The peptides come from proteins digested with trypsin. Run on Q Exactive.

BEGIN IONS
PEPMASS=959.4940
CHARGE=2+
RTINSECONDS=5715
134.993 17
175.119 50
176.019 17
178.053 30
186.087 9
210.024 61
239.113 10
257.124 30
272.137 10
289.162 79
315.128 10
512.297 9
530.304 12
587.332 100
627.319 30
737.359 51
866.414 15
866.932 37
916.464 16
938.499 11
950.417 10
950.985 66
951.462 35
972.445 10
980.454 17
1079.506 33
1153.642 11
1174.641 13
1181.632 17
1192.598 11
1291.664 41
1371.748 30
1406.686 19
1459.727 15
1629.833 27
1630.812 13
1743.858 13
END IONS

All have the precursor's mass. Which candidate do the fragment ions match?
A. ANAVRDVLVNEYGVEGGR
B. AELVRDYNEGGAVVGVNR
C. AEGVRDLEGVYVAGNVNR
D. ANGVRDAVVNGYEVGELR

A
Counting the matched b and y ions gives 16 for A, 5 for B, 4 for C and 4 for D.

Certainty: very high, 99%
Labelled peaks:
y1 175.119
b2 186.087
b3-H2O 239.113
b3 257.124
y3-NH3 272.137
y3 289.162
b5 512.297
b6 627.319
y7 737.359
y8 866.414
precursor-NH3++ 950.985
y9 980.454
y10 1079.506
b11 1181.632
y11 1192.598
y12 1291.664
y13 1406.686
b15 1629.833
b17 1743.858